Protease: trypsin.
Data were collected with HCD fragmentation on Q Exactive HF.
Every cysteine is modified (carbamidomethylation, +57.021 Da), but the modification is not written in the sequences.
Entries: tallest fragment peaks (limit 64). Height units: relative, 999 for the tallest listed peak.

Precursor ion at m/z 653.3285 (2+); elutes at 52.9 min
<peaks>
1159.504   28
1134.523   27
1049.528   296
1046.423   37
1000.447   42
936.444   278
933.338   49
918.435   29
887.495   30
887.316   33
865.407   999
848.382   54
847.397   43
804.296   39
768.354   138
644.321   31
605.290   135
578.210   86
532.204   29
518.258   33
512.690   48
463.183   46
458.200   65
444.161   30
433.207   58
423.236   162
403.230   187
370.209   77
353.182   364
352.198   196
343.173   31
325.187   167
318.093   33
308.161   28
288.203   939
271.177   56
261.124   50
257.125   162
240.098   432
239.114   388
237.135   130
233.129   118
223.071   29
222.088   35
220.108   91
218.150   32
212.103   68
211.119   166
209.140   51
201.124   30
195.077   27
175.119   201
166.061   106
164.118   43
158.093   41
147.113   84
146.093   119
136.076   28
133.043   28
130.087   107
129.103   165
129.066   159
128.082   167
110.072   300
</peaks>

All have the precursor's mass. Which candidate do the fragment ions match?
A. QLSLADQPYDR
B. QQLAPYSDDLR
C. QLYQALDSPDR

The answer is B. b and y ion matches: 1 for A, 12 for B and 1 for C.

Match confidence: 99%
Explained peaks:
ion	m/z
imm(Y)	136.076
y1-17	158.093
y1	175.119
int. PY-28	233.129
b2-18	239.114
b2-17	240.098
b2	257.125
int. PY	261.124
y2-17	271.177
y2	288.203
int. SDD	318.093
b3-18	352.198
b3-17	353.182
b3	370.209
y3	403.230
b4-18	423.236
y7(2+)	433.207
int. PYSD	463.183
y4	518.258
int. PYSDD	578.210
y5	605.290
precursor-18(2+)	644.321
y6	768.354
y7-18	847.397
y7-17	848.382
y7	865.407
y8-18	918.435
y8	936.444
b9-18	1000.447
y9	1049.528